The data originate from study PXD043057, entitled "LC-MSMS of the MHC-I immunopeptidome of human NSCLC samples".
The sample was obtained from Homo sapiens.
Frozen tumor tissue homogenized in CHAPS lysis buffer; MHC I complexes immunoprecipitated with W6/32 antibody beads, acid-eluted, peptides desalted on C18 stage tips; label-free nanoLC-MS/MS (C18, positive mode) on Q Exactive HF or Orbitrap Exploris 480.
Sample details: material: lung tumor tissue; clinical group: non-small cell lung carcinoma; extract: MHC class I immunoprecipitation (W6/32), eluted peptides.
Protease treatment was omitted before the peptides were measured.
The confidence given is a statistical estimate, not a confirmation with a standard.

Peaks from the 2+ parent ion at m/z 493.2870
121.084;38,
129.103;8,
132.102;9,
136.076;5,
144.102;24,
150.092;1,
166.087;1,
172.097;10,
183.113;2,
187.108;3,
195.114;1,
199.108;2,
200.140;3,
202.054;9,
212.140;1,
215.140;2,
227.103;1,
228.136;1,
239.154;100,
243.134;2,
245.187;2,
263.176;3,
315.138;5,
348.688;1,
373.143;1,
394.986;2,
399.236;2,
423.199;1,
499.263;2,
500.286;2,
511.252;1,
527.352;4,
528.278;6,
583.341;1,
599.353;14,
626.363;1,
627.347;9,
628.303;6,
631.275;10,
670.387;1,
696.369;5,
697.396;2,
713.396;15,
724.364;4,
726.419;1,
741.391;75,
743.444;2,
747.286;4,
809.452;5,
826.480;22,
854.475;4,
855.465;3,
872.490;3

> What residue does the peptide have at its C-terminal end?
L/I (leucine or isoleucine).

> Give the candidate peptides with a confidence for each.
{"IEREVNIL": "strong, 90%", "LEREVNIL": "very weak, 10%"}

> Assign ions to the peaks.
{"b6": 741.391, "a7": 826.480, "a6": 713.396, "a5": 599.353, "y1": 132.102, "b5": 627.347, "b4": 528.278, "b6-NH3": 724.364, "b7": 854.475, "y7-NH3": 855.465, "y7": 872.490, "int. REVN": 499.263, "y6": 743.444, "a2": 215.140, "b3": 399.236, "y2": 245.187, "a4": 500.286, "b2": 243.134, "b4-NH3": 511.252, "y6-NH3": 726.419}